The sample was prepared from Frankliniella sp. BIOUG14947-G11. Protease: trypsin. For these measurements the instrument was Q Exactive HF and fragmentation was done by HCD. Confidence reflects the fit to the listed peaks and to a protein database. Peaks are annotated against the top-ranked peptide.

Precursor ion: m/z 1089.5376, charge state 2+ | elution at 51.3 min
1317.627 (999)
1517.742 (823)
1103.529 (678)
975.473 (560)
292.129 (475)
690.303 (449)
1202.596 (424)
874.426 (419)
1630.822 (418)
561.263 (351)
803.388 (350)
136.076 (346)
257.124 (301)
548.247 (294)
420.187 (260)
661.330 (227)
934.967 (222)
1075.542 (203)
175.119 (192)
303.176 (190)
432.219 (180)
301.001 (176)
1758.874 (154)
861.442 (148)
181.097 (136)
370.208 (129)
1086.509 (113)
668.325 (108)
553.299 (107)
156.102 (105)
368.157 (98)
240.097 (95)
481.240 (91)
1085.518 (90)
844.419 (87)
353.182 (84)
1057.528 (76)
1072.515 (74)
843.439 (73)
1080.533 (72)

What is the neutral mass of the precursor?
Neutral mass = 2 × (m/z − 1.00728) = 2177.061 Da.

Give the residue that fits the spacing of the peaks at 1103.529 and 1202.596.
The residue mass of valine (V) is 99.068, which matches the gap of 99.067.

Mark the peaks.
- y(1), 175.12
- y(2), 303.18
- y(3), 432.22
- y(4), 561.26
- y(5), 690.30
- y(6), 803.39
- y(7), 874.43
- y(8), 975.47
- y(9), 1103.53
- y(10), 1202.60
- y(11), 1317.63
- y(12), 1517.74
- y(13), 1630.82
- y(14), 1758.87
- b(2), 292.13
- b(3), 420.19
- b(4), 548.25
- b(5), 661.33
- b(6), 861.44
- b(8), 1075.54
- y(9)-18, 1085.52
- y(9)-17, 1086.51
- y(15)-18^2, 934.97
- b(6)-18, 843.44
- b(6)-17, 844.42
- b(8)-18, 1057.53
- precursor-18^2, 1080.53
- QQ internal, 257.12
- QQL internal, 370.21
- Y immonium, 136.08

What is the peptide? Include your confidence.
YQQQLK[Lactyl]DVQTALEEEQR (prob. 90%)

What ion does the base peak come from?
m/z 1317.627 is labelled y(11), which refers to the last 11 residues (DVQTALEEEQR), charge 1+.

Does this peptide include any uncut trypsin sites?
None.

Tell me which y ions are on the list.
y1, y2, y3, y4, y5, y6, y7, y8, y9, y10, y11, y12, y13 and y14.